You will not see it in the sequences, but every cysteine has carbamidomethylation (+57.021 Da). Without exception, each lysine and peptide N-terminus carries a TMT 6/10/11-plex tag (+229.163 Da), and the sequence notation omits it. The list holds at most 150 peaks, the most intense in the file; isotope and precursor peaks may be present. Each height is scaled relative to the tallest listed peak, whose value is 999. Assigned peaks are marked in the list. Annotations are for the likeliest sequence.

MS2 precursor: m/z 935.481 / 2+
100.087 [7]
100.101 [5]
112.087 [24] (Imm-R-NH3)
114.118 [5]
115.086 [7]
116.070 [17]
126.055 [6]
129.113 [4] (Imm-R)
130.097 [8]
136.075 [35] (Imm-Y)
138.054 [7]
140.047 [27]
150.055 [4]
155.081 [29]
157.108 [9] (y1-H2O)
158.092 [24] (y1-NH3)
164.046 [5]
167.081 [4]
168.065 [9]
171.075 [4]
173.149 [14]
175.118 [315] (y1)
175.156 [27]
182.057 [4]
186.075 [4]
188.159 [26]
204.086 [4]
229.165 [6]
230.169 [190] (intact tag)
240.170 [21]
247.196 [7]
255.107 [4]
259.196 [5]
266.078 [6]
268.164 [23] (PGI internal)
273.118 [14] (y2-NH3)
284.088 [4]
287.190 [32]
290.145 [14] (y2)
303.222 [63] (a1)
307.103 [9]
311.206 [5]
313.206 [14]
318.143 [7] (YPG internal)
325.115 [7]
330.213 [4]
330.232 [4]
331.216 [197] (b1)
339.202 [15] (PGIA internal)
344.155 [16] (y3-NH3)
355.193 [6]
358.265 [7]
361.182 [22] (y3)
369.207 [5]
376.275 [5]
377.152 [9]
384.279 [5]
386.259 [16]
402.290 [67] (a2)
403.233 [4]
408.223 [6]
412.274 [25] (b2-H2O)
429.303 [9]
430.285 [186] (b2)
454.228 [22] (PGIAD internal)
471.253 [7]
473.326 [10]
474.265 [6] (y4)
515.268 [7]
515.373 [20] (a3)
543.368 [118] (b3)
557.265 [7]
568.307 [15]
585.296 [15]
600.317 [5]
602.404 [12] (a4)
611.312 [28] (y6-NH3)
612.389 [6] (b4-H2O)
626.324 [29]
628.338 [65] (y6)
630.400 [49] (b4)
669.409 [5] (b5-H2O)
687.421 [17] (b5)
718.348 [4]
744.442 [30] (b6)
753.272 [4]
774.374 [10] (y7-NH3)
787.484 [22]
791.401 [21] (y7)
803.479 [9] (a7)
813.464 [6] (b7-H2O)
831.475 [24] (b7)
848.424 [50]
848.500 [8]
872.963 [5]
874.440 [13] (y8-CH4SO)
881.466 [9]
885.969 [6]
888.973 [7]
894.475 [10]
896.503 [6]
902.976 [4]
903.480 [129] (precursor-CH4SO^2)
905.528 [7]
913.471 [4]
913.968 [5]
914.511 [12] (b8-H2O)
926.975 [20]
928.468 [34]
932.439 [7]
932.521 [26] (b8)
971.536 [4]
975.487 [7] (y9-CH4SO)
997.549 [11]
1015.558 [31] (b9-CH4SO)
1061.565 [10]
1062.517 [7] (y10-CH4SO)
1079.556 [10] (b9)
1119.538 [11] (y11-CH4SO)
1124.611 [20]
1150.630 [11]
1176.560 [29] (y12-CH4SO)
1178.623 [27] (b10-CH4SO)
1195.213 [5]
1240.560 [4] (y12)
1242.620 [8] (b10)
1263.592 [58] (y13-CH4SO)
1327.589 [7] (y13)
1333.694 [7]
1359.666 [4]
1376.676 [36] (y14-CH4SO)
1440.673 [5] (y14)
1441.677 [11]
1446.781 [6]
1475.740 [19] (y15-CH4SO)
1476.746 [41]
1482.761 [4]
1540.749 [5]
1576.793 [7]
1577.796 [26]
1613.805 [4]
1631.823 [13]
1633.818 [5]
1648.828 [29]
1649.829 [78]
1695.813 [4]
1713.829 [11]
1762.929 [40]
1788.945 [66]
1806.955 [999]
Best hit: TVLSGGSTM[Oxidation]YPGIADR
Confidence: confident
Alternative assignments: none found
PTMs: oxidation on M9
Chemical formula: C77[13C]4H133N20[15N]O27S
Share of listed intensity explained: 50%
Cleavages seen: 14 of 15
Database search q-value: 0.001
Specificity: one end was not made by the enzyme
Stretches of unproven order: P11-G12

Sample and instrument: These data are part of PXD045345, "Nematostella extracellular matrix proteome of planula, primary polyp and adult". Sample species: Nematostella vectensis. Experimental condition: material: decellularized mesoglea (extracellular matrix). Digestion protease: trypsin. The peptides were measured on Q Exactive.